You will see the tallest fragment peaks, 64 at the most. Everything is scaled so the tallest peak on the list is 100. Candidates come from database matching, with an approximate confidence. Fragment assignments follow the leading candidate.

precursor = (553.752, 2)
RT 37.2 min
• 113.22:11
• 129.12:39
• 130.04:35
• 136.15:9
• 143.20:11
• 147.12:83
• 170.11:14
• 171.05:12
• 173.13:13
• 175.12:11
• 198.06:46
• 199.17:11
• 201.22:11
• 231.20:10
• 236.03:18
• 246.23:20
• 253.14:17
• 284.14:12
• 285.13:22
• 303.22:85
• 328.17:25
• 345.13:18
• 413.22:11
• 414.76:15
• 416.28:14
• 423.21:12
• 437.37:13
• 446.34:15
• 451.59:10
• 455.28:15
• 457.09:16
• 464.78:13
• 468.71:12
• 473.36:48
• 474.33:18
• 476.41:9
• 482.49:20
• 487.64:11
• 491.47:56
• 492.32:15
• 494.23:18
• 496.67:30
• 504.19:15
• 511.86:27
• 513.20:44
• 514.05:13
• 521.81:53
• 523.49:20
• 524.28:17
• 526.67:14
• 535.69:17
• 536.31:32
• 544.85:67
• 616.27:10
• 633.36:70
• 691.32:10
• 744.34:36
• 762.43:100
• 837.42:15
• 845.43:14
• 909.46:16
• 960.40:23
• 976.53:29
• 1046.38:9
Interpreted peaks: 129.12: y1-H2O; 147.12: y1; 170.11: a2; 198.06: b2; 246.23: y2; 285.13: y3-H2O; 303.22: y3; 328.17: b3-NH3; 345.13: b3; 416.28: y4; 455.28: y8++ or y5-H2O; 457.09: b4-NH3; 473.36: y5; 544.85: prec-H2O++; 616.27: b5-H2O or y6-NH3; 633.36: y6; 691.32: b6; 762.43: y7; 909.46: y8; 960.40: b9
Leading candidate: [Delta:H(2)C(2)]-NGM[Oxidation]EC[Carbamidomethyl]GIGVK
Estimated probability: 0.75
Lower-ranked matches: something unlisted 0.25
Neutral mass: 1105.489 Da

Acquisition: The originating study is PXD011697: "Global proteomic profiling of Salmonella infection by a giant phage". Biological source: Salmonella phage SPN3US. The sample: material: cells; medium: M9CA medium with glucose. The protease used was trypsin. The data come from Orbitrap Fusion Lumos. MS2 resolution: low (0.5 m/z tolerance).